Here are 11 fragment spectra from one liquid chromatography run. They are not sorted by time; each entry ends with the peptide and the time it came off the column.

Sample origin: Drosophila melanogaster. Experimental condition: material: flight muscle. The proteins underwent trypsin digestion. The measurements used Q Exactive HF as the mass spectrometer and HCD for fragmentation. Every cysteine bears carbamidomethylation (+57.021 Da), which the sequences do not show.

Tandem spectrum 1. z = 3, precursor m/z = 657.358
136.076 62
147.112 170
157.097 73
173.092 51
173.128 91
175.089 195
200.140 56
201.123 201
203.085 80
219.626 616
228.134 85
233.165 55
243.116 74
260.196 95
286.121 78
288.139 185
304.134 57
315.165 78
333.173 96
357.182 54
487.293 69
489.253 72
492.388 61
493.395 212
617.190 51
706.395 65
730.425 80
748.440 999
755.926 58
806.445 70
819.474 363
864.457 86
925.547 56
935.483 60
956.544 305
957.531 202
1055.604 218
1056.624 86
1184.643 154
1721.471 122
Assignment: GVMATVNLEVHAPPFFIK
How sure: 0.99
Next best: nothing close
Fragment matches:
  748.440 y(6)
  819.474 y(7)
  956.544 y(8)
  1055.604 y(9)
  201.123 internal TV
  175.089 internal MA-CO
  288.139 b(3)
  147.112 y(1)
  1184.643 y(10)
  260.196 y(2)
  173.128 internal TV-CO
  228.134 internal NL
  203.085 internal MA
  315.165 internal TVN
  286.121 internal MAT-H2O
  157.097 b(2)
  489.253 internal PPFF
  806.445 y(14) 2+
  706.395 y(12) 2+
  755.926 y(13) 2+
  304.134 internal MAT
  200.140 internal NL-CO
  173.092 internal AT
RT: 69.1 min

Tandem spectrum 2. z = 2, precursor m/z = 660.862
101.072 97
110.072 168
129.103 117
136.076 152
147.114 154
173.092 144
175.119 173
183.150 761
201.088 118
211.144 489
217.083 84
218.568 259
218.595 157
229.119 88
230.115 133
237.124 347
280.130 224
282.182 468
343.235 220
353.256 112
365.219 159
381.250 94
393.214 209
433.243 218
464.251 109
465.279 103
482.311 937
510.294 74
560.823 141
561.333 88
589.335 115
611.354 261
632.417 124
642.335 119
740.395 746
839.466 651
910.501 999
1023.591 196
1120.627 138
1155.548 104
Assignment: EAPLAVEEPPIR
How sure: 0.99
Next best: nothing close
Fragment matches:
  910.501 y(8)
  482.311 y(4)
  183.150 internal PL-CO
  740.395 y(6)
  839.466 y(7)
  211.144 internal PL
  282.182 internal APL
  611.354 y(5)
  280.130 b(3)-H2O
  393.214 b(4)-H2O
  1023.591 y(9)
  175.119 y(1)
  173.092 a(2)
  560.823 y(10) 2+
  201.088 b(2)
  464.251 b(5)-H2O
  465.279 y(4)-NH3
  381.250 internal PLAV
  229.119 internal VE
  510.294 internal PLAVE
RT: 49.6 min

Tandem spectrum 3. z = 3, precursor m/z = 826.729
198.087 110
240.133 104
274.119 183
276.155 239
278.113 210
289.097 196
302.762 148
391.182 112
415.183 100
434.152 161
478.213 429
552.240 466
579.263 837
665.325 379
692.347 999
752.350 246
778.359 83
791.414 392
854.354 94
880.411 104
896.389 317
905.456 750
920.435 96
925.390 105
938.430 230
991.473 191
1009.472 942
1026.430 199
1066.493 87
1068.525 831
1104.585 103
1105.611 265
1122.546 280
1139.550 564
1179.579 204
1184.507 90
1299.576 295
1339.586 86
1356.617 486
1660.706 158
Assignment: IDGHEISWALGCAYNVLTSDEK
How sure: 0.99
Next best: nothing close
Fragment matches:
  692.347 y(6)
  1009.472 b(9)
  579.263 y(5)
  1068.525 y(9)
  905.456 y(8)
  1139.550 y(10)
  1356.617 y(12)
  552.240 b(5)
  478.213 y(4)
  791.414 y(7)
  665.325 b(6)
  1299.576 y(11)
  1122.546 b(10)
  752.350 b(7)
  276.155 y(2)
  938.430 b(8)
  278.113 internal YN
  1179.579 b(11)
  289.097 internal GCA
  991.473 b(9)-H2O
  274.119 internal SW
  391.182 y(3)
  920.435 b(8)-H2O
  1339.586 b(12)
  778.359 b(14)-H2O 2+
Probable co-eluting peptide: YSEGLCLLEVMSATAEDNGEYK [z=3] - y(7) 854.354, y(8) 925.390, y(9) 1026.430, y(11) 1184.507
RT: 82.2 min

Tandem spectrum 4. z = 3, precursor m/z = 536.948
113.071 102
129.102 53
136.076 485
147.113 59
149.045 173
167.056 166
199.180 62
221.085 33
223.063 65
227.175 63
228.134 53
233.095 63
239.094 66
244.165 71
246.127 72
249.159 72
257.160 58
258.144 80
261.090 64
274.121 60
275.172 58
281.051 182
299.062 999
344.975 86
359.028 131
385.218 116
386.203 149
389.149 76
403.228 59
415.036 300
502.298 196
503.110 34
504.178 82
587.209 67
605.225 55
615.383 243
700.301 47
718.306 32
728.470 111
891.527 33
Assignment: CLDDTLYLLVQQK
How sure: 0.99
Next best: nothing close
Fragment matches:
  136.076 imm Y
  615.383 y(5)
  502.298 y(4)
  386.203 y(3)-NH3
  385.218 y(3)-H2O
  728.470 y(6)
  504.178 b(4)
  258.144 y(2)-NH3
  389.149 b(3)
  246.127 a(2)
  587.209 b(5)-H2O
  274.121 b(2)
  147.113 y(1)
  403.228 y(3)
  257.160 y(2)-H2O
  275.172 y(2)
  605.225 b(5)
  129.102 y(1)-H2O
  700.301 b(6)-H2O
  891.527 y(7)
  718.306 b(6)
RT: 69.1 min

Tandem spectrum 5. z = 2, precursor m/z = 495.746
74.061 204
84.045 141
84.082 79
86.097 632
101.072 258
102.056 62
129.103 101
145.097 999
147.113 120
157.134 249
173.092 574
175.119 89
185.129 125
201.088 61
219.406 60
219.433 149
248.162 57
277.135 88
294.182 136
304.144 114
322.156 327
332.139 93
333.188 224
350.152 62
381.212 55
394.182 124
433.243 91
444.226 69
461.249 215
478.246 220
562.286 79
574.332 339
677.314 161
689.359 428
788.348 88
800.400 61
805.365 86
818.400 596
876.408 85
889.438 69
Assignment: TAEDLQSAR
How sure: 0.99
Next best: nothing close
Fragment matches:
  145.097 a(2)
  86.097 imm L/I
  818.400 y(7)
  173.092 b(2)
  689.359 y(6)
  574.332 y(5)
  101.072 imm Q
  333.188 y(3)
  461.249 y(4)
  74.061 a(1)
  84.045 imm E-H2O
  175.119 y(1)
  444.226 y(4)-NH3
  889.438 y(8)
  102.056 imm E
  201.088 internal AE
RT: 26.7 min

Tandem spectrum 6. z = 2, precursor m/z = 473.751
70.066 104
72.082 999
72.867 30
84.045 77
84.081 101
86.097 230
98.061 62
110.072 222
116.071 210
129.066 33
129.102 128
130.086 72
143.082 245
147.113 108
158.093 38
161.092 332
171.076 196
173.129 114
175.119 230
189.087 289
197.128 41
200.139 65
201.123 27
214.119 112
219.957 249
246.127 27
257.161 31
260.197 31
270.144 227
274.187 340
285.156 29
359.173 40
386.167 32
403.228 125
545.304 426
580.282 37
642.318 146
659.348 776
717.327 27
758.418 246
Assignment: STVNAAEVR
How sure: 0.99
Next best: nothing close
Fragment matches:
  72.082 imm V
  659.348 y(6)
  545.304 y(5)
  274.187 y(2)
  161.092 a(2)
  189.087 b(2)
  758.418 y(7)
  143.082 internal AA
  175.119 y(1)
  270.144 b(3)-H2O
  171.076 b(2)-H2O
  642.318 y(6)-NH3
  403.228 y(3)
  173.129 internal TV-CO
  214.119 internal VN
  84.045 imm E-H2O
  158.093 y(1)-NH3
  386.167 internal NAAE
  257.161 y(2)-NH3
  285.156 internal VNA
  201.123 internal TV
RT: 27.9 min

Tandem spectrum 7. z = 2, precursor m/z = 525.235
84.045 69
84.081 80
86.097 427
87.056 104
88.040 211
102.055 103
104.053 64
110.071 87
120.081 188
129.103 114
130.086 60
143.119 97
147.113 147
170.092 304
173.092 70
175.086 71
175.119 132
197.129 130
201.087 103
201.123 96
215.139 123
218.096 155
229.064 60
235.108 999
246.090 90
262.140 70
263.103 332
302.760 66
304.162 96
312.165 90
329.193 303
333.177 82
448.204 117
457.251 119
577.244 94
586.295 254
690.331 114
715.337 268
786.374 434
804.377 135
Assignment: NMNLEDADK
How sure: 0.90
Next best: nothing close
Fragment matches:
  86.097 imm L/I
  88.040 imm D
  218.096 a(2)
  147.113 y(1)
  804.377 y(7)
  448.204 y(4)
  690.331 y(6)
  129.103 y(1)-H2O
  87.056 a(1)
  102.055 imm E
  577.244 y(5)
  246.090 b(2)
  333.177 y(3)
  84.081 imm K-NH3
  262.140 y(2)
  84.045 imm E-H2O
  104.053 imm M
  130.086 y(1)-NH3
  229.064 b(2)-NH3
RT: 34.7 min

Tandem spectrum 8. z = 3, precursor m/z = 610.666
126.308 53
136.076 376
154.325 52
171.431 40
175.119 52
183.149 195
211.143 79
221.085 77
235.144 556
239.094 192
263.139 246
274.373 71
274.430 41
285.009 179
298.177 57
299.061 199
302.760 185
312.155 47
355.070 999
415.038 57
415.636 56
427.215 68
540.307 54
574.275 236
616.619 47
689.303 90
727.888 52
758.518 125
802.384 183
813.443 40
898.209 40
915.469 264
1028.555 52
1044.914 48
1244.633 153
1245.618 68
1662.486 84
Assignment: YVLPLSEIILDFHDR
How sure: 0.99
Next best: nothing close
Fragment matches:
  235.144 a(2)
  136.076 imm Y
  915.469 y(7)
  263.139 b(2)
  574.275 y(4)
  183.149 internal LP-CO
  802.384 y(6)
  1244.633 y(10)
  689.303 y(5)
  211.143 internal LP
  298.177 internal PLS
  540.307 internal PLSEI
  175.119 y(1)
  1028.555 y(8)
  727.888 y(12) 2+
RT: 78.4 min

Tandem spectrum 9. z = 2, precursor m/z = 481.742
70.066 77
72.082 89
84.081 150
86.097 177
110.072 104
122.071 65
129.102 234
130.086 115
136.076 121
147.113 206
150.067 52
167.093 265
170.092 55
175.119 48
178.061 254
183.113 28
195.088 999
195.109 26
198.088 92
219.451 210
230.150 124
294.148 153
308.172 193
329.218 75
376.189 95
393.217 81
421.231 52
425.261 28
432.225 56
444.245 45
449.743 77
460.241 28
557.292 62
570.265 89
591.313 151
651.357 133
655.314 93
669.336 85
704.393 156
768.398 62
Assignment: GHIFDVM[Oxidation]K
How sure: 0.99
Next best: nothing close
Fragment matches:
  195.088 b(2)
  167.093 a(2)
  129.102 y(1)-H2O
  147.113 y(1)
  308.172 b(3)
  86.097 imm L/I
  294.148 y(2)
  591.313 y(5)-CH4SO
  84.081 imm K-NH3
  230.150 y(2)-CH4SO
  130.086 y(1)-NH3
  110.072 imm H
  376.189 y(3)-NH3
  655.314 y(5)
  72.082 imm V
  570.265 b(5)
  669.336 b(6)
  393.217 y(3)
  449.743 precursor-CH4SO 2+
  329.218 y(3)-CH4SO
  768.398 y(6)
  444.245 y(4)-CH4SO
RT: 34.7 min

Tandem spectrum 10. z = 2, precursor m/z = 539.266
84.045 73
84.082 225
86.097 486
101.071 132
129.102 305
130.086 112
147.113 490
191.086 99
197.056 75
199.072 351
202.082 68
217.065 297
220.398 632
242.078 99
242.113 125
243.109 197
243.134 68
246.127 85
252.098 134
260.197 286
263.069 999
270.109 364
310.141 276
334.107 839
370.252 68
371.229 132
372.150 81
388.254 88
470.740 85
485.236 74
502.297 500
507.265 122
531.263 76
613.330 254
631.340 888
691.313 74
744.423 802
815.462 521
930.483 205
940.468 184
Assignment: M[Oxidation]DALENQLK
How sure: 0.99
Next best: nothing close
Fragment matches:
  263.069 b(2)
  631.340 y(5)
  334.107 b(3)
  744.423 y(6)
  815.462 y(7)
  502.297 y(4)
  147.113 y(1)
  86.097 imm L/I
  270.109 b(3)-CH4SO
  199.072 b(2)-CH4SO
  129.102 y(1)-H2O
  260.197 y(2)
  613.330 y(5)-H2O
  84.082 imm K-NH3
  930.483 y(8)
  243.109 internal NQ
  101.071 imm Q
  371.229 y(3)-NH3
  507.265 precursor-CH4SO 2+
  130.086 y(1)-NH3
  388.254 y(3)
  372.150 internal ENQ
  485.236 internal LENQ
  84.045 imm E-H2O
  243.134 internal LE
RT: 37.5 min

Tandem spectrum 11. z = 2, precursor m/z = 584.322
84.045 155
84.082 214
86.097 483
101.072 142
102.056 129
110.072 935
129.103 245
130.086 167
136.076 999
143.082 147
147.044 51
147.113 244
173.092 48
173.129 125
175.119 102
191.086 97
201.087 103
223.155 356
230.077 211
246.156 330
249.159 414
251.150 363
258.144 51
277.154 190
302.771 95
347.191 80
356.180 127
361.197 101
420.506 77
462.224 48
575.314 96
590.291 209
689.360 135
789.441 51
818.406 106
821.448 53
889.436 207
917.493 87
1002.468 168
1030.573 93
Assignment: HLQTLLDAEK
How sure: 0.99
Next best: nothing close
Fragment matches:
  110.072 imm H
  86.097 imm L/I
  251.150 b(2)
  223.155 a(2)
  129.103 y(1)-H2O
  147.113 y(1)
  84.082 imm K-NH3
  130.086 y(1)-NH3
  84.045 imm E-H2O
  101.072 imm Q
  102.056 imm E
  361.197 b(3)-H2O
  575.314 y(5)
  1030.573 y(9)
  917.493 y(8)
  347.191 y(3)
  821.448 b(7)
  258.144 y(2)-H2O
  789.441 y(7)
  462.224 y(4)
RT: 40.8 min